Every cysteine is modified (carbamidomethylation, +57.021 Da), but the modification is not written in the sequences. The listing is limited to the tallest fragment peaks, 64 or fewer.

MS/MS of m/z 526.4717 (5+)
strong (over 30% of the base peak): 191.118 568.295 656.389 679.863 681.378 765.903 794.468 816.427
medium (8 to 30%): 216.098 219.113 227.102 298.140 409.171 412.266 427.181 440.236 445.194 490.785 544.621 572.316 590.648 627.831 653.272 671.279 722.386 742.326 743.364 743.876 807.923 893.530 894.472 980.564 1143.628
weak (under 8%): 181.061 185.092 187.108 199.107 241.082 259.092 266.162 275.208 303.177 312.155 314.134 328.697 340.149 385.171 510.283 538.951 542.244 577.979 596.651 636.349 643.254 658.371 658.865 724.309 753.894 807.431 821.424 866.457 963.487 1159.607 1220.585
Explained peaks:
y_2 +KK: 275.208
y_3 +H: 412.266
y_5 +PF: 656.389
y_5 2+: 328.697
y_7 +FC: 963.487
y_9 +PV: 1159.607
y_11 2+ +QR: 722.386
y_12 2+ +S: 765.903
y_13 3+ +T: 544.621
y_15 2+ +GV: 894.472
y_15 3+: 596.651
b_2 +EE: 259.092
b_4 +VS: 445.194
b_5 +P: 542.244
b_7 +EA: 742.326
b_2-H2O: 241.082
b_3-H2O: 340.149
b_4-H2O: 427.181
b_6-H2O: 653.272
b_7-H2O: 724.309
internal-SP: 185.092
internal-VS: 187.108
internal-PE-CO: 199.107
internal-SQ: 216.098
internal-PE: 227.102
internal-HK: 266.162
internal-PEA: 298.140
internal-SPE: 314.134
internal-SPEA: 385.171
internal-PFHK: 510.283
Putative IDs:
- EEVSPEAVGVTSQRPVFCPFHKK (0.99)
Theoretical neutral mass: 2627.3166 Da
Backbone bonds with an ion: 13 of 22
Protein match: Transcription intermediary factor 1-alpha (TRIM24, O15164)
Protein positions: 206-228
Organism: Homo sapiens
Residues whose order the peaks leave open: V3-S4, E6-A7, G9-V10, Q13-R14, P15-V16, F17-C18, P19-F20

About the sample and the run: This one is from Homo sapiens. Recorded for this sample: strain: U2OS; treatment: hydroxyurea; time: 24 h; extract: His10-SUMO-2 conjugate purification (denaturing). For digestion, trypsin was used. Frag. method: HCD.